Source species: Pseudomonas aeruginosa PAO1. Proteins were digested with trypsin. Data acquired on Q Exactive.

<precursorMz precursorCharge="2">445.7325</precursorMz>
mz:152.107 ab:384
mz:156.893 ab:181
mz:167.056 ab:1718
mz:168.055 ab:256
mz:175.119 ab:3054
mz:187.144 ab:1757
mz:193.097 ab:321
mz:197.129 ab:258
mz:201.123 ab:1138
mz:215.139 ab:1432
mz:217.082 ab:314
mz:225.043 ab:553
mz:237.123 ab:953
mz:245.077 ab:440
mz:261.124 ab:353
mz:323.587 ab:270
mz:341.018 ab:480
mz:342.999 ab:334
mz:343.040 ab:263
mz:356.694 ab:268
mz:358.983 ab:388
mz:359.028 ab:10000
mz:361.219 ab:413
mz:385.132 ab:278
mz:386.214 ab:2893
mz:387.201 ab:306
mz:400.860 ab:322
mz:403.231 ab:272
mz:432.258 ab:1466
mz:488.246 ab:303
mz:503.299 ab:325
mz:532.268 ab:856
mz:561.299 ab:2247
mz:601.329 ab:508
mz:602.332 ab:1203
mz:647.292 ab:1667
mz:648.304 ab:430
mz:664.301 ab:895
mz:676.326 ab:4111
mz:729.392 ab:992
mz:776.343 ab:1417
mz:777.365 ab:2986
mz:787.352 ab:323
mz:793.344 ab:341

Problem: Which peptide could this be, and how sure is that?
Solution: LTDEASVR - 99%

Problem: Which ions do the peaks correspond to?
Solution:
175.119  y1 +R
361.219  y3 +SV
432.258  y4 +A
561.299  y5 +E
676.326  y6 +D
215.139  b2 +LT
197.129  b2-18
187.144  a2

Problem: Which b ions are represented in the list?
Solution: b2.

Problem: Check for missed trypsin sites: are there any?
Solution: None were missed.

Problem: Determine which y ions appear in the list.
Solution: y1, y3, y4, y5 and y6.

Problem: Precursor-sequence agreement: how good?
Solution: The deviation from the calculated m/z of 445.7325 is -0.1 ppm.